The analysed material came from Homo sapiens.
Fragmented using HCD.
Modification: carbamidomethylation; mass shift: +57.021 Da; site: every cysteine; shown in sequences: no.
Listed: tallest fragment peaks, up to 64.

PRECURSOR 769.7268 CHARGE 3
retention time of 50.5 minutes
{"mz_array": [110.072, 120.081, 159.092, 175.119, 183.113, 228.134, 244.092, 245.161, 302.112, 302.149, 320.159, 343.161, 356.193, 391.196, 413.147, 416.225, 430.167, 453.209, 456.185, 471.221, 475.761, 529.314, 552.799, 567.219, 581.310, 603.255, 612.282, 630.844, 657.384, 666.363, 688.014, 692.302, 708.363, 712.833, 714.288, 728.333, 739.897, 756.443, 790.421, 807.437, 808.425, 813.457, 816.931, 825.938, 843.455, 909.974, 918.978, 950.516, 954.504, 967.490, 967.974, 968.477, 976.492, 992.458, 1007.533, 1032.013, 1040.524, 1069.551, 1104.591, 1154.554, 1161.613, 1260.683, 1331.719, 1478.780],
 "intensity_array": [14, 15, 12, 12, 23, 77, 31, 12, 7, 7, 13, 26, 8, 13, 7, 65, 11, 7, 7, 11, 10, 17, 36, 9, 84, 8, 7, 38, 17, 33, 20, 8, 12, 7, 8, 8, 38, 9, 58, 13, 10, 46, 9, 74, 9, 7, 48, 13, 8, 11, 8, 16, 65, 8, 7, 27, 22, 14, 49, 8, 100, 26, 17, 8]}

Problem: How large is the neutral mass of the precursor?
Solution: Multiplying (m/z − 1.00728) by 3 gives a neutral mass of 2306.159 Da.

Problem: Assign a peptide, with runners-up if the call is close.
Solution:
1. GAVQDWATFAVGPGHGVQLPSGR (prob. 0.99)

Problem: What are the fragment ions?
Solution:
ion	m/z
y12	1161.613
y12^2	581.310
b3	228.134
y17^2	825.938
y19^2	976.492
y4	416.225
y16^2	790.421
y11	1104.591
y18^2	918.978
y8	813.457
y15^2	739.897
y13^2	630.844
y11^2	552.799
y14^2	666.363
internal QD	244.092
y20-NH3^2	1032.013
internal VQD	343.161
y13	1260.683
y20^2	1040.524
y5	529.314
y14	1331.719
y19-NH3^2 13C	968.477
F immonium	120.081
H immonium	110.072
y9	950.516
internal ATF	320.159
internal ATFA	391.196
y1	175.119
W immonium	159.092
b5	471.221
y19-H2O^2	967.490
y9^2	475.761
y7	756.443
y17-H2O^2	816.931
y15	1478.780
y19-NH3^2	967.974
b4	356.193
b7	728.333
y10	1007.533
y3-NH3	302.149
y18-H2O^2	909.974
b5-H2O	453.209
internal DW	302.112

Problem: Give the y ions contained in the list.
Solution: y1, y4, y5, y7, y8, y9, y10, y11, y12, y13, y14, y15, y16, y17, y18, y19 and y20.

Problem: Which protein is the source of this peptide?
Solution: Sialidase-4 (NEU4, Q8WWR8), residues 149 to 171.